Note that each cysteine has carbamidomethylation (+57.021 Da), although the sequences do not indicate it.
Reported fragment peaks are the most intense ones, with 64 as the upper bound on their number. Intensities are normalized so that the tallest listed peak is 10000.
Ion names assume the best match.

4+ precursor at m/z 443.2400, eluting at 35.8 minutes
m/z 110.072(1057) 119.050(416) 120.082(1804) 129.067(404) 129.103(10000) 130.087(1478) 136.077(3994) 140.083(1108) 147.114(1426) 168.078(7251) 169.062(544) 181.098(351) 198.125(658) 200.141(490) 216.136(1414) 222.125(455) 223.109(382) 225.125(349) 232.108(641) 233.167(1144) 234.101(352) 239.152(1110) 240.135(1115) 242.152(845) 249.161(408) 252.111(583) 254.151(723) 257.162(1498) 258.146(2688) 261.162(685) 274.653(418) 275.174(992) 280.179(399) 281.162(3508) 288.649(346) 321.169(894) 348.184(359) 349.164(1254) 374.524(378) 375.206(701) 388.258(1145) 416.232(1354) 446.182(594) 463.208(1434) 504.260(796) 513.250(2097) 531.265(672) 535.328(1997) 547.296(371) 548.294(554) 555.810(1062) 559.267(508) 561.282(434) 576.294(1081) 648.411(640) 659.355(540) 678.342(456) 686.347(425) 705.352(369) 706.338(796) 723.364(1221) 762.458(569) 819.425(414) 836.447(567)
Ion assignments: y_1 +K = 147.114 | y_2 +Q = 275.174 | y_3 +I = 388.258 | y_4 +F = 535.328 | y_5 +L = 648.411 | y_6 +N = 762.458 | y_10++ = 555.810 | b_2 +[Gln->pyro-Glu]-QG = 169.062 | y_1-H2O = 129.103 | y_1-NH3 = 130.087 | y_2-H2O = 257.162 | y_2-NH3 = 258.146 | y_10-NH3++ = 547.296 | a_3 = 254.151 | int. GGH = 252.111 | int. PGGH = 349.164 | int. NLF = 375.206 | int. PGGHN = 463.208 | int. PGGHNL = 576.294 | imm. H = 110.072 | imm. F = 120.082 | imm. Y = 136.077
First choice: [Gln->pyro-Glu]-QGIYSKPGGHNLFIQK (prob. 99%)
Modified residues: cyclisation to pyroglutamate on the N-terminus
Monoisotopic mass: 1768.9261 Da
Measured neutral mass: 1768.931 Da
Stretches of unproven order: Q1-G2, I3-K6, P7-H10

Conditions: Source organism: Homo sapiens. Protease for the digest: trypsin. Fragmentation was carried out by HCD.